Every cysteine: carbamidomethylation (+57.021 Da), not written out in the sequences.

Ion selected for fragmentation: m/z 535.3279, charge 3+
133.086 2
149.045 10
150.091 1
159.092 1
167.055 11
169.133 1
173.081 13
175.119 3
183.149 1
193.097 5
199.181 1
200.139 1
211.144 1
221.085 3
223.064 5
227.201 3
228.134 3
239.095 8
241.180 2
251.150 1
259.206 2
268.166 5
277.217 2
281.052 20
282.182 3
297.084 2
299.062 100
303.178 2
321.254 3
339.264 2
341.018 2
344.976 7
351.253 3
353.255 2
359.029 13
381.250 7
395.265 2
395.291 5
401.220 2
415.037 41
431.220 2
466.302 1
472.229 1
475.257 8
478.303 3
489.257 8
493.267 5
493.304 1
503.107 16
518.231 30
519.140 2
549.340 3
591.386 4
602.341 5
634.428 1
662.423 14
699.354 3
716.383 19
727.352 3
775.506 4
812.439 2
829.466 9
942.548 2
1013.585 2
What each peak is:
175.119 → y1 +R
303.178 → y2 +Q
489.257 → y3 +W
602.341 → y4 +I
716.383 → y5 +N
829.466 → y6 +I
942.548 → y7 +I
1013.585 → y8 +A
268.166 → b3 +PVA
381.250 → b4 +L
478.303 → b5 +P
591.386 → b6 +L
662.423 → b7 +A
775.506 → b8 +I
472.229 → y3-NH3
699.354 → y5-NH3
812.439 → y6-NH3
169.133 → a2
353.255 → a4
634.428 → a7
282.182 → int. ALP
395.265 → int. ALPL
159.092 → imm(W)
Peptide call: PVALPLAIINIWQR - 0.99
Monoisotopic mass: 1602.9610 Da; Mass error: +0.6 ppm; Matched intensity: 23%; Bonds covered: 11 of 13; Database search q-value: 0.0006; From protein: Dehydrogenase/reductase SDR family protein 7-like (CG7601, Q9Y140); Residues: 28-41; Specificity: one end was not made by the enzyme; Order not fixed by the main ion series: P1-A3

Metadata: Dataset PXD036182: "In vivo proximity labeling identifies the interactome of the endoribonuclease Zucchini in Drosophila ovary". This one is from Drosophila melanogaster. Conditions of this sample: material: ovary; genotype: transgenic Zucchini-TurboID; treatment: bait: Zucchini-TurboID; extract: streptavidin-enriched biotinylated peptides. Digestion of the proteins employed trypsin. Instrument and fragmentation method: Orbitrap Eclipse, HCD.